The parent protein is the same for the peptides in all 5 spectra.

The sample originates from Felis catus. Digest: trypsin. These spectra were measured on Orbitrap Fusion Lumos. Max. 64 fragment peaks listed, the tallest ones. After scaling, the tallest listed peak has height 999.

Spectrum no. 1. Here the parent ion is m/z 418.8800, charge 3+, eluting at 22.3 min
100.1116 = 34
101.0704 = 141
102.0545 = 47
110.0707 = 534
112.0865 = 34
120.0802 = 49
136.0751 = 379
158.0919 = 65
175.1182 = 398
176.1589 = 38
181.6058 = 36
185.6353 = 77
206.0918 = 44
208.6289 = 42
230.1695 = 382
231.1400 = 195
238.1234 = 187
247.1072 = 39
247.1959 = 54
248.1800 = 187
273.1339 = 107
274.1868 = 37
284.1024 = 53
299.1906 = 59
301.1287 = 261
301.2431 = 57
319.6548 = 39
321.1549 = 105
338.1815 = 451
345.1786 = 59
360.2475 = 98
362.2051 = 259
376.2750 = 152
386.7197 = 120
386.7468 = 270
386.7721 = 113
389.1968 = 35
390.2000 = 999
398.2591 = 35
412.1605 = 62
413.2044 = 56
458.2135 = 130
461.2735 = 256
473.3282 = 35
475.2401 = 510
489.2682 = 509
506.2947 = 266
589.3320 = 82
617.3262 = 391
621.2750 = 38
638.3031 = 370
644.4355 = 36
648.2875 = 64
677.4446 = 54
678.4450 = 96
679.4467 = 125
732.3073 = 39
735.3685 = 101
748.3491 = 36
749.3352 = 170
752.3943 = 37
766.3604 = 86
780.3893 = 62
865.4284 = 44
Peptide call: [TMT6plex]-C[Carbamidomethyl]VQYHYR, probability 0.99
Fragment ions:
100.1116 = 34 ?
101.0704 = 141 imm. Q
102.0545 = 47 ?
110.0707 = 534 imm. H
112.0865 = 34 imm. R-NH3
120.0802 = 49 ?
136.0751 = 379 imm. Y
158.0919 = 65 y1-NH3
175.1182 = 398 y1
176.1589 = 38 ?
181.6058 = 36 ?
185.6353 = 77 ?
206.0918 = 44 ?
208.6289 = 42 ?
230.1695 = 382 tag ion
231.1400 = 195 ?
238.1234 = 187 y3++
247.1072 = 39 ?
247.1959 = 54 ?
248.1800 = 187 ?
273.1339 = 107 int YH-CO
274.1868 = 37 ?
284.1024 = 53 ?
299.1906 = 59 ?
301.1287 = 261 int YH
301.2431 = 57 ?
319.6548 = 39 y4++
321.1549 = 105 y2-NH3
338.1815 = 451 y2
345.1786 = 59 ?
360.2475 = 98 ?
362.2051 = 259 a1
376.2750 = 152 ?
386.7197 = 120 ?
386.7468 = 270 ?
386.7721 = 113 ?
389.1968 = 35 ?
390.2000 = 999 b1
398.2591 = 35 ?
412.1605 = 62 ?
413.2044 = 56 precursor-NH3+++
458.2135 = 130 y3-NH3
461.2735 = 256 a2
473.3282 = 35 ?
475.2401 = 510 y3
489.2682 = 509 b2
506.2947 = 266 ?
589.3320 = 82 a3
617.3262 = 391 b3
621.2750 = 38 y4-NH3
638.3031 = 370 y4
644.4355 = 36 ?
648.2875 = 64 ?
677.4446 = 54 ?
678.4450 = 96 ?
679.4467 = 125 ?
732.3073 = 39 ?
735.3685 = 101 ?
748.3491 = 36 ?
749.3352 = 170 y5-NH3
752.3943 = 37 a4
766.3604 = 86 y5
780.3893 = 62 b4
865.4284 = 44 y6

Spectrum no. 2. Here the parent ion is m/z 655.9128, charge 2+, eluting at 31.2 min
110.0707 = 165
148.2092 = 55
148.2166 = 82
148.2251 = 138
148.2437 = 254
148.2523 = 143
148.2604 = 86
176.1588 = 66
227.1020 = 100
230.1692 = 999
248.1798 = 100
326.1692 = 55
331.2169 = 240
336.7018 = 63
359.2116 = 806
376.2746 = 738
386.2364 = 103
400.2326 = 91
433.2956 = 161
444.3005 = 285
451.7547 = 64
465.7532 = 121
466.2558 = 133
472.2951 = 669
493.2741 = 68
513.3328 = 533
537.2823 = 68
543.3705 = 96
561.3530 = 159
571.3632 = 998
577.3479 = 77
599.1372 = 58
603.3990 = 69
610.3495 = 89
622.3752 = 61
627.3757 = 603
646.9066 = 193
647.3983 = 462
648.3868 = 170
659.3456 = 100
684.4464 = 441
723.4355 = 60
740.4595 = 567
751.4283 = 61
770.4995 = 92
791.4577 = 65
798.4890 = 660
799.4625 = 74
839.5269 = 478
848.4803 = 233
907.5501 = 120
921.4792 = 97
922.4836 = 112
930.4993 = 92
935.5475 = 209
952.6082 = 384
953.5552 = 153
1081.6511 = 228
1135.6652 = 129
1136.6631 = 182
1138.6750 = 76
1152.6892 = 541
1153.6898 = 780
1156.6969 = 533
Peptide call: [TMT6plex]-EIVINHK[TMT6plex], probability 0.99
Fragment ions:
110.0707 = 165 imm. H
148.2092 = 55 ?
148.2166 = 82 ?
148.2251 = 138 ?
148.2437 = 254 ?
148.2523 = 143 ?
148.2604 = 86 ?
176.1588 = 66 ?
227.1020 = 100 ?
230.1692 = 999 tag ion
248.1798 = 100 ?
326.1692 = 55 ?
331.2169 = 240 a1
336.7018 = 63 ?
359.2116 = 806 b1
376.2746 = 738 y1
386.2364 = 103 ?
400.2326 = 91 ?
433.2956 = 161 ?
444.3005 = 285 a2
451.7547 = 64 ?
465.7532 = 121 ?
466.2558 = 133 ?
472.2951 = 669 b2
493.2741 = 68 ?
513.3328 = 533 y2
537.2823 = 68 ?
543.3705 = 96 a3
561.3530 = 159 ?
571.3632 = 998 b3
577.3479 = 77 ?
599.1372 = 58 ?
603.3990 = 69 ?
610.3495 = 89 y3-NH3
622.3752 = 61 ?
627.3757 = 603 y3
646.9066 = 193 precursor-H2O++
647.3983 = 462 precursor-NH3++
648.3868 = 170 ?
659.3456 = 100 ?
684.4464 = 441 b4
723.4355 = 60 y4-NH3
740.4595 = 567 y4
751.4283 = 61 ?
770.4995 = 92 a5
791.4577 = 65 ?
798.4890 = 660 b5
799.4625 = 74 ?
839.5269 = 478 y5
848.4803 = 233 ?
907.5501 = 120 a6
921.4792 = 97 ?
922.4836 = 112 ?
930.4993 = 92 ?
935.5475 = 209 b6
952.6082 = 384 y6
953.5552 = 153 ?
1081.6511 = 228 ?
1135.6652 = 129 ?
1136.6631 = 182 ?
1138.6750 = 76 ?
1152.6892 = 541 ?
1153.6898 = 780 ?
1156.6969 = 533 ?

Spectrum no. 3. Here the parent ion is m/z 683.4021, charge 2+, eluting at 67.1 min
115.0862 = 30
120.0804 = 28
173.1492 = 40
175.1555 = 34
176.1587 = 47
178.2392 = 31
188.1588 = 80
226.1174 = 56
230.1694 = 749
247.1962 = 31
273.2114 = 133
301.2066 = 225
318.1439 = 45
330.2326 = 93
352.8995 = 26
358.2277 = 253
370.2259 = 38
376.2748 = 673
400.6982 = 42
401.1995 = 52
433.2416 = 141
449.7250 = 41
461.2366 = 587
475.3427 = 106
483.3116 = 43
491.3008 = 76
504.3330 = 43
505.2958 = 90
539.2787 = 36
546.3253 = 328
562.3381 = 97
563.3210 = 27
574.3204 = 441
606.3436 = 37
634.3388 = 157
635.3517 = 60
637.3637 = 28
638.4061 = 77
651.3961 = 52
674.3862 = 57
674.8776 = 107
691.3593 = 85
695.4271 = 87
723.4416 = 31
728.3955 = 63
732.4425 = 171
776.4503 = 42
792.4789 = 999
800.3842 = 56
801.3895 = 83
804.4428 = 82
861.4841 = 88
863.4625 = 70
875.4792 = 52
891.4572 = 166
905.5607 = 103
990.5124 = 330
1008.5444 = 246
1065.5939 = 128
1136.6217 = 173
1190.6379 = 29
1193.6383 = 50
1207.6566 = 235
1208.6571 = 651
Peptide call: [TMT6plex]-AC[Carbamidomethyl]LPGYVK[TMT6plex], probability 0.99
Fragment ions:
115.0862 = 30 ?
120.0804 = 28 ?
173.1492 = 40 ?
175.1555 = 34 ?
176.1587 = 47 ?
178.2392 = 31 ?
188.1588 = 80 ?
226.1174 = 56 ?
230.1694 = 749 tag ion
247.1962 = 31 ?
273.2114 = 133 a1
301.2066 = 225 b1
318.1439 = 45 int PGY
330.2326 = 93 ?
352.8995 = 26 ?
358.2277 = 253 ?
370.2259 = 38 ?
376.2748 = 673 y1
400.6982 = 42 ?
401.1995 = 52 ?
433.2416 = 141 a2
449.7250 = 41 ?
461.2366 = 587 b2
475.3427 = 106 y2
483.3116 = 43 ?
491.3008 = 76 ?
504.3330 = 43 ?
505.2958 = 90 ?
539.2787 = 36 ?
546.3253 = 328 a3
562.3381 = 97 ?
563.3210 = 27 ?
574.3204 = 441 b3
606.3436 = 37 ?
634.3388 = 157 ?
635.3517 = 60 ?
637.3637 = 28 ?
638.4061 = 77 y3
651.3961 = 52 ?
674.3862 = 57 ?
674.8776 = 107 ?
691.3593 = 85 ?
695.4271 = 87 y4
723.4416 = 31 ?
728.3955 = 63 b5
732.4425 = 171 ?
776.4503 = 42 ?
792.4789 = 999 y5
800.3842 = 56 ?
801.3895 = 83 ?
804.4428 = 82 ?
861.4841 = 88 ?
863.4625 = 70 a6
875.4792 = 52 ?
891.4572 = 166 b6
905.5607 = 103 y6
990.5124 = 330 ?
1008.5444 = 246 ?
1065.5939 = 128 y7
1136.6217 = 173 ?
1190.6379 = 29 ?
1193.6383 = 50 ?
1207.6566 = 235 ?
1208.6571 = 651 ?

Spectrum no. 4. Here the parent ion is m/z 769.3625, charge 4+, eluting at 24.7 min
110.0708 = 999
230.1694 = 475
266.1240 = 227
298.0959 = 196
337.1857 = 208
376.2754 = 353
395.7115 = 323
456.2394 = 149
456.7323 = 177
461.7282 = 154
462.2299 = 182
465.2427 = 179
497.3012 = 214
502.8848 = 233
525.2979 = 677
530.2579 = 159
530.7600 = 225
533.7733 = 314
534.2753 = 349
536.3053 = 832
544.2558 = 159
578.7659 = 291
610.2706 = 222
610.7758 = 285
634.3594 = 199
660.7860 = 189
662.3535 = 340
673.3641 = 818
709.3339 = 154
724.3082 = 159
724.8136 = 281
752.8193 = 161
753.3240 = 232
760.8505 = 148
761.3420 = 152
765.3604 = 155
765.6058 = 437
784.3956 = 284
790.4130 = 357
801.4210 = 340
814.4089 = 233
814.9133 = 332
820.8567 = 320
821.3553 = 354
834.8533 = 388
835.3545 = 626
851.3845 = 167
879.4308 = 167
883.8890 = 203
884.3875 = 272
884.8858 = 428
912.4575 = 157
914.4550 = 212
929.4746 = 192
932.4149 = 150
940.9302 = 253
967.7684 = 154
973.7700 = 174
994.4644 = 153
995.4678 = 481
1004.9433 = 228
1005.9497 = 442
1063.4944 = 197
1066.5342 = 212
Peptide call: [TMT6plex]-TGHHQC[Carbamidomethyl]HC[Carbamidomethyl]AEGYVLEHQQHC[Carbamidomethyl]K[TMT6plex], probability 0.99
Fragment ions:
110.0708 = 999 imm. H
230.1694 = 475 tag ion
266.1240 = 227 int HQ
298.0959 = 196 int C[Carbamidomethyl]H
337.1857 = 208 y3++
376.2754 = 353 y1
395.7115 = 323 b5++
456.2394 = 149 ?
456.7323 = 177 y5-NH3++
461.7282 = 154 ?
462.2299 = 182 ?
465.2427 = 179 y5++
497.3012 = 214 a3
502.8848 = 233 ?
525.2979 = 677 b3
530.2579 = 159 ?
530.7600 = 225 ?
533.7733 = 314 y6++
534.2753 = 349 y6++ 13C
536.3053 = 832 y2
544.2558 = 159 b7++
578.7659 = 291 ?
610.2706 = 222 ?
610.7758 = 285 ?
634.3594 = 199 a4
660.7860 = 189 ?
662.3535 = 340 b4
673.3641 = 818 y3
709.3339 = 154 ?
724.3082 = 159 b10++
724.8136 = 281 ?
752.8193 = 161 b11++
753.3240 = 232 b11++ 13C
760.8505 = 148 ?
761.3420 = 152 ?
765.3604 = 155 ?
765.6058 = 437 ?
784.3956 = 284 y4-NH3
790.4130 = 357 b5
801.4210 = 340 y4
814.4089 = 233 y11++
814.9133 = 332 y11++ 13C
820.8567 = 320 ?
821.3553 = 354 ?
834.8533 = 388 ?
835.3545 = 626 ?
851.3845 = 167 ?
879.4308 = 167 ?
883.8890 = 203 b13++
884.3875 = 272 b13++ 13C
884.8858 = 428 b13++ 13C2
912.4575 = 157 y5-NH3
914.4550 = 212 y13++
929.4746 = 192 y5
932.4149 = 150 ?
940.9302 = 253 ?
967.7684 = 154 ?
973.7700 = 174 ?
994.4644 = 153 y14++
995.4678 = 481 ?
1004.9433 = 228 b15++
1005.9497 = 442 ?
1063.4944 = 197 ?
1066.5342 = 212 y6

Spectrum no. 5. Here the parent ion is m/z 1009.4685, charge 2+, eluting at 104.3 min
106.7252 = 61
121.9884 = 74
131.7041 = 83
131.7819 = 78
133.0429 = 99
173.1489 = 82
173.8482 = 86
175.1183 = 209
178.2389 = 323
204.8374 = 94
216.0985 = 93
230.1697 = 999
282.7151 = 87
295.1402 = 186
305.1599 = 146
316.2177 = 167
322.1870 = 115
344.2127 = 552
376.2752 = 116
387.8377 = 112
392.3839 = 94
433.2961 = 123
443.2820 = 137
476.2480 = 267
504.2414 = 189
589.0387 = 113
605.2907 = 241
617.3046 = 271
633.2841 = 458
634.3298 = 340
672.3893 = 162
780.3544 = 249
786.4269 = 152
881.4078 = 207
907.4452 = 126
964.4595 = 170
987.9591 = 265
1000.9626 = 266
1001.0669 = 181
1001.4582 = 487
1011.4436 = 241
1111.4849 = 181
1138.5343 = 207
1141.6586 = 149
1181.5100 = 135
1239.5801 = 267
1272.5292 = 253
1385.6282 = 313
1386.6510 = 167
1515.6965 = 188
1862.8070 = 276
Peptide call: [TMT6plex]-NC[Carbamidomethyl]EFTETC[Carbamidomethyl]LPSQFR, probability 0.99
Fragment ions:
106.7252 = 61 ?
121.9884 = 74 ?
131.7041 = 83 ?
131.7819 = 78 ?
133.0429 = 99 imm. C(cam)
173.1489 = 82 ?
173.8482 = 86 ?
175.1183 = 209 y1
178.2389 = 323 ?
204.8374 = 94 ?
216.0985 = 93 int SQ
230.1697 = 999 tag ion
282.7151 = 87 ?
295.1402 = 186 ?
305.1599 = 146 y2-NH3
316.2177 = 167 a1
322.1870 = 115 y2
344.2127 = 552 b1
376.2752 = 116 ?
387.8377 = 112 ?
392.3839 = 94 ?
433.2961 = 123 ?
443.2820 = 137 ?
476.2480 = 267 a2
504.2414 = 189 b2
589.0387 = 113 ?
605.2907 = 241 a3
617.3046 = 271 y5-NH3
633.2841 = 458 b3
634.3298 = 340 y5
672.3893 = 162 ?
780.3544 = 249 b4
786.4269 = 152 ?
881.4078 = 207 b5
907.4452 = 126 y7
964.4595 = 170 ?
987.9591 = 265 ?
1000.9626 = 266 precursor-NH3++
1001.0669 = 181 ?
1001.4582 = 487 precursor-NH3++ 13C
1011.4436 = 241 ?
1111.4849 = 181 b7
1138.5343 = 207 ?
1141.6586 = 149 ?
1181.5100 = 135 ?
1239.5801 = 267 ?
1272.5292 = 253 ?
1385.6282 = 313 ?
1386.6510 = 167 ?
1515.6965 = 188 ?
1862.8070 = 276 ?

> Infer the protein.
EGF-like domain-containing protein (LRP2, A0ABI8A380).